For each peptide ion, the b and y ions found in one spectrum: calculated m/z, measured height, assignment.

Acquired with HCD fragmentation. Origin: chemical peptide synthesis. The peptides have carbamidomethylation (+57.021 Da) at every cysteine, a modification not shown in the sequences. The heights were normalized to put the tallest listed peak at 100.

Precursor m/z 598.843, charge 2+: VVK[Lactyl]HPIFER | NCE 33
175.119 <18> "y(1)"
199.144 <5> "b(2)"
304.162 <2> "y(2)"
331.187 <3> "y(5)(2+)"
399.260 <18> "b(3)"
399.716 <15> "y(6)(2+)"
451.230 <6> "y(3)"
499.775 <19> "y(7)(2+)"
536.319 <6> "b(4)"
549.309 <7> "y(8)(2+)"
564.314 <4> "y(4)"
633.372 <1> "b(5)"
661.367 <100> "y(5)"
746.456 <1> "b(6)"
798.426 <46> "y(6)"
998.542 <31> "y(7)"
1022.567 <1> "b(8)"
1097.610 <2> "y(8)"

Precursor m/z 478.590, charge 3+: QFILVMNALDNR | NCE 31
175.119 <36> "y(1)"
259.140 <8> "y(4)(2+)"
276.134 <16> "b(2)"
289.162 <100> "y(2)"
294.659 <10> "y(5)(2+)"
389.218 <41> "b(3)"
404.189 <100> "y(3)"
502.302 <30> "b(4)"
517.273 <77> "y(4)"
523.277 <2> "y(9)(2+)"
588.310 <52> "y(5)"
601.371 <17> "b(5)"
702.353 <35> "y(6)"
732.411 <2> "b(6)"
833.393 <15> "y(7)"
846.454 <4> "b(7)"
1045.546 <5> "y(9)"

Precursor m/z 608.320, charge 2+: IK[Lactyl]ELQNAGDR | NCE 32
175.119 <35> "y(1)"
290.146 <4> "y(2)"
314.207 <44> "b(2)"
330.657 <1> "y(6)(2+)"
347.167 <16> "y(3)"
418.204 <6> "y(4)"
443.250 <28> "b(3)"
532.247 <16> "y(5)"
551.778 <12> "y(9)(2+)"
556.334 <3> "b(4)"
660.306 <17> "y(6)"
684.393 <2> "b(5)"
773.390 <50> "y(7)"
798.436 <2> "b(6)"
902.433 <100> "y(8)"
1041.521 <5> "b(9)"
1102.549 <13> "y(9)"

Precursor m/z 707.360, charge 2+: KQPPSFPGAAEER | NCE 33
175.119 <7> "y(1)"
257.161 <5> "b(2)"
304.162 <7> "y(2)"
354.214 <2> "b(3)"
365.180 <4> "y(7)(2+)"
438.714 <1> "y(8)(2+)"
530.757 <10> "y(10)(2+)"
579.283 <100> "y(11)(2+)"
632.300 <2> "y(6)"
729.353 <24> "y(7)"
876.421 <5> "y(8)"
963.453 <8> "y(9)"
1060.506 <22> "y(10)"
1157.559 <59> "y(11)"

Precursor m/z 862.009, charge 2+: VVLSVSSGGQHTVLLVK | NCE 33
147.113 <26> "y(1)"
199.144 <100> "b(2)"
246.181 <22> "y(2)"
312.228 <26> "b(3)"
359.265 <11> "y(3)"
399.260 <22> "b(4)"
472.349 <14> "y(4)"
498.329 <7> "b(5)"
526.317 <4> "y(10)(2+)"
569.833 <7> "y(11)(2+)"
571.418 <10> "y(5)"
613.349 <11> "y(12)(2+)"
662.883 <9> "y(13)(2+)"
672.465 <10> "y(6)"
706.399 <16> "y(14)(2+)"
762.941 <12> "y(15)(2+)"
809.524 <11> "y(7)"
994.604 <6> "y(9)"
1051.626 <18> "y(10)"
1138.658 <28> "y(11)"
1225.690 <74> "y(12)"
1324.758 <13> "y(13)"
1364.753 <11> "b(14)"
1411.790 <29> "y(14)"
1524.874 <14> "y(15)"

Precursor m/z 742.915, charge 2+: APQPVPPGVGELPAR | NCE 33
169.097 <8> "b(2)"
175.119 <13> "y(1)"
297.156 <10> "b(3)"
343.209 <3> "y(3)"
394.208 <7> "b(4)"
448.253 <8> "y(9)(2+)"
456.293 <6> "y(4)"
493.277 <11> "b(5)"
496.780 <64> "y(10)(2+)"
642.357 <3> "y(6)"
741.425 <1> "y(7)"
798.447 <3> "y(8)"
895.500 <12> "y(9)"
992.552 <100> "y(10)"
1091.621 <6> "y(11)"
1188.674 <65> "y(12)"
1316.732 <6> "y(13)"

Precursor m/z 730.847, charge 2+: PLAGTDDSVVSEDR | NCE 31
175.119 <100> "y(1)"
211.144 <41> "b(2)"
282.181 <13> "b(3)"
290.146 <15> "y(2)"
419.188 <1> "y(3)"
440.250 <3> "b(5)"
506.221 <14> "y(4)"
555.277 <5> "b(6)"
605.289 <9> "y(5)"
625.778 <1> "y(12)(2+)"
704.357 <6> "y(6)"
791.389 <4> "y(7)"
856.405 <1> "b(9)"
906.416 <10> "y(8)"
955.473 <1> "b(10)"
1021.443 <18> "y(9)"
1042.505 <22> "b(11)"
1122.491 <3> "y(10)"
1179.512 <15> "y(11)"
1250.550 <38> "y(12)"
1363.634 <4> "y(13)"

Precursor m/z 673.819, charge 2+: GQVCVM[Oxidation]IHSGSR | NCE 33
175.119 <6> "y(1)"
186.087 <100> "b(2)"
262.151 <2> "y(2)"
285.156 <23> "b(3)"
319.172 <12> "y(3)"
328.677 <1> "y(6)(2+)"
402.195 <3> "y(7)(2+)"
406.204 <35> "y(4)"
445.186 <1> "b(4)"
451.729 <5> "y(8)(2+)"
543.263 <50> "y(5)"
656.347 <28> "y(6)"
803.383 <32> "y(7)"
902.451 <25> "y(8)"
1085.487 <1> "b(10)"